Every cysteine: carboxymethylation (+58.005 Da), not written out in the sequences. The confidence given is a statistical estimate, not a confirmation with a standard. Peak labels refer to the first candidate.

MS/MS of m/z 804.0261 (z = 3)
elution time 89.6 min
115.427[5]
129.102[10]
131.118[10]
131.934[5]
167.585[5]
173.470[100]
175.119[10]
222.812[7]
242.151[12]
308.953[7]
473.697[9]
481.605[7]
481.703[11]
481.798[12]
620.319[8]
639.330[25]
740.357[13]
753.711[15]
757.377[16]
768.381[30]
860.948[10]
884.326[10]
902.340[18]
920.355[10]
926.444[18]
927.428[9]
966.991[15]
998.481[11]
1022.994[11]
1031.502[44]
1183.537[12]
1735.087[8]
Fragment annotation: 768.38 (y6+), 639.33 (y5+), 926.44 (y8+), 902.34 (b9-H2O+), 1183.54 (y11+), 175.12 (y1+), 920.36 (b9+)
Top candidate: TATCHSSSSPPIDAASAEPYGFR (prob. 90%)
PTMs: only the fixed ones
Chemical formula: C102H152N28O38S
Mass error: +0.9 ppm
Explained intensity: 25%
Bonds covered: 6 of 22
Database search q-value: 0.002
Taxon: Homo sapiens
Residues the ladder does not order: T1-S9, P10-I12, D13-A15, S16-A17, P19-F22

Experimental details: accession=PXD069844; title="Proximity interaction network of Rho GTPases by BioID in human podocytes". The sample originates from Homo sapiens. Experimental condition: material: immortalized podocytes, streptavidin pulldown; treatment: BioID bait Rac1; genotype: wild type. The enzyme used for digestion was trypsin. The instrument in this experiment was Orbitrap Fusion.